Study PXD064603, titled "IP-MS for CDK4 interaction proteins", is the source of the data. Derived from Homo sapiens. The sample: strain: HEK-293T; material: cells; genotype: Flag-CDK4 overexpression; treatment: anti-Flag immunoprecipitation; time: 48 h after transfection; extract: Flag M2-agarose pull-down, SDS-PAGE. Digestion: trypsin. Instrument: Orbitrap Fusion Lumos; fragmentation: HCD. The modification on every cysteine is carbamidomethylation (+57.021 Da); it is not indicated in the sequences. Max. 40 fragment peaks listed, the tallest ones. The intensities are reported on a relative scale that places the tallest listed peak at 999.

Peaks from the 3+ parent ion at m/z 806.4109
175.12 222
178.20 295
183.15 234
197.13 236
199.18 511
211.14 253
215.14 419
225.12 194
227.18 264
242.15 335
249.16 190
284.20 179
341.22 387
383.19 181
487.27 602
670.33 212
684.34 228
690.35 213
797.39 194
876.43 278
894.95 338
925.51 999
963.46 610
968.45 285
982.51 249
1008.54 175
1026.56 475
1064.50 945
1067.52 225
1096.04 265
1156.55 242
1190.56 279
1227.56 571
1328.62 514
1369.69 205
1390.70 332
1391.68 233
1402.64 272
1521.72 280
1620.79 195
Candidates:
  ILGADLDVVMSLNNLDEESNKK, probability 0.90
PTMs: none
Chemical formula: C102H173N27O38S
Calculated monoisotopic mass: 2416.2156 Da
Mass error: -1.9 ppm
Share of listed intensity explained: 19%
Bonds covered: 6 of 21
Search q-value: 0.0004
Species: Homo sapiens
Neutral mass: 2416.211 Da
Stretches of unproven order: A4-V8, S11-L12, N13-K22
Fragment matches:
1190.56,y10
1390.70,y12
1521.72,y13
1620.79,y14
1067.52,y19 2+
1096.04,y20 2+
227.18,b2
284.20,b3
199.18,a2